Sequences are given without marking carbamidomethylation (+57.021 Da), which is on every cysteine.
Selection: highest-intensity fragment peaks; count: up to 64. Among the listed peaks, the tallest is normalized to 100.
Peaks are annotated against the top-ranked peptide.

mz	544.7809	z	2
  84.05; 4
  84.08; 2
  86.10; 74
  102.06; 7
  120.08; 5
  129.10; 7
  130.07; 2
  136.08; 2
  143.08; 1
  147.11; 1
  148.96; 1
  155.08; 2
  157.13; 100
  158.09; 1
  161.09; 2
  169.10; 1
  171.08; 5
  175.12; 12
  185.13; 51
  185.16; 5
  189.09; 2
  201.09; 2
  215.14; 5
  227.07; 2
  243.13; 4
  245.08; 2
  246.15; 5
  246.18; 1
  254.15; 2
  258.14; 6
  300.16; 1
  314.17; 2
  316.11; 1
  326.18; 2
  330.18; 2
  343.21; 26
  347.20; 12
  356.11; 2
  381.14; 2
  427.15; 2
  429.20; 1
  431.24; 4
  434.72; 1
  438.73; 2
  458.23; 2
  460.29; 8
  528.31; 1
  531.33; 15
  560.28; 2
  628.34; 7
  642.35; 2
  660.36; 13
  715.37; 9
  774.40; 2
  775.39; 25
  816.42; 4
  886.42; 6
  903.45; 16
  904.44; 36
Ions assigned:
157.13  a2
86.10  immonium L/I
185.13  b2
904.44  y8
775.39  y7
531.33  y5
660.36  y6
347.20  y3
175.12  y1
460.29  y4
102.06  immonium E
886.42  y8-H2O
215.14  LT internal
246.15  y2
243.13  LE internal
84.05  immonium E-H2O
314.17  b3
227.07  ED-H2O internal
245.08  ED internal
642.35  y6-H2O
330.18  y3-NH3
201.09  EA internal
429.20  b4
316.11  DEA internal
158.09  y1-NH3
Interpretation: ALEDEALTAR
Certainty: confident, 99%
Mods: none; Molecular formula: C45H77N13O18; Calculated monoisotopic mass: 1087.5510 Da; Precursor mass error: -3.4 ppm; Intensity explained: 75%; Bonds covered: 8 of 9; From protein: Adenine deaminase (CCNA_03284, B8H3Z4); Position in protein: 232-241; Species: Caulobacter vibrioides; Residues the ladder does not order: A1-L2
Probable co-eluting peptide: ALSTSGLDPAR, charge 2, m/z 544.29; its peaks: y3 343.21, y6 628.34, y7 715.37, y8 816.42, y9 903.45

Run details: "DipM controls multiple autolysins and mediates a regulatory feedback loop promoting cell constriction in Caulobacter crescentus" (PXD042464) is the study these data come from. The sample was sourced from Caulobacter vibrioides. Sample details: strain: NA1000 derivative; material: cells; extract: anti-FLAG co-immunoprecipitation after formaldehyde crosslinking. Enzyme used for proteolysis: trypsin. Instrument and fragmentation method: Q Exactive Plus, HCD.